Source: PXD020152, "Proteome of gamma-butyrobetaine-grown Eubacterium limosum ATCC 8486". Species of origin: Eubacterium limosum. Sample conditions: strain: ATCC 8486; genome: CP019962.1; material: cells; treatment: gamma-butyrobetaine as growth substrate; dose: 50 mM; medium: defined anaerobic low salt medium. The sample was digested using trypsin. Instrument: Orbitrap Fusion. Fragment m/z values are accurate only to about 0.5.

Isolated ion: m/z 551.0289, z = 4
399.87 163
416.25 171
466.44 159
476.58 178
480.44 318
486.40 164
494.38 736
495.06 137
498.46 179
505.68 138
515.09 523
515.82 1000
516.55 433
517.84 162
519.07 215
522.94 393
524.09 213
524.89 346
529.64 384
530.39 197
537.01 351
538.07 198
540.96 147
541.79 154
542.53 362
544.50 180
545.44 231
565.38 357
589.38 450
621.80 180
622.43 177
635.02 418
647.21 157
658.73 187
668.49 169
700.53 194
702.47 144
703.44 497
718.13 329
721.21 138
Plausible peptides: {"LNAHGVETHLAMETSGHGAIR": "highly likely, 90%"}
Mods: none; Chemical formula: C92H149N31O30S; Monoisotopic mass: 2200.0807 Da; Mass error: +2.6 ppm; Explained intensity: 24%; Cleavages seen: 6 of 20; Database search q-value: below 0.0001; Organism: Eubacterium limosum; Measured neutral mass: 2200.086 Da; Residues the ladder does not order: L1-E7, T8-H9, M12-E13, T14-H17, G18-R21
Assignments: 416.25 y4, 480.44 b9^2, 494.38 y14^3, 529.64 y10^2, 537.01 b10^2, 565.38 y11^2, 621.80 y12^2, 702.47 b13^2